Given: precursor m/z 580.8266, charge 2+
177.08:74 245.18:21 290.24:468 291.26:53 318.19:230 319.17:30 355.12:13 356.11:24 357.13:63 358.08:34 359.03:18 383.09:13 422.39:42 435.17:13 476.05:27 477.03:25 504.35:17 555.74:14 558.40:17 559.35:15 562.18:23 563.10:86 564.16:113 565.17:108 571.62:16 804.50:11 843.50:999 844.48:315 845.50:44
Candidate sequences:
1) (cam)-FLPNQFPLK | 0.35
2) something unlisted | 0.65
Annotated peaks: 177.08 = a1+; 290.24 = a2+; 318.19 = b2+; 357.13 = y3+; 422.39 = y7++; 804.50 = b6+; 843.50 = y7+; 844.48 = y7+ isotope

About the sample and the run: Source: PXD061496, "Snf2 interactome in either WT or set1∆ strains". Derived from Saccharomyces cerevisiae. The sample: material: Snf2-GFP affinity purification; extract: GFP nanobody pull-down, in-gel trypsin digest. Proteins were subjected to digestion with trypsin. These spectra were measured on Orbitrap Fusion. Fragments were measured at unit resolution, so match them within 0.5 m/z.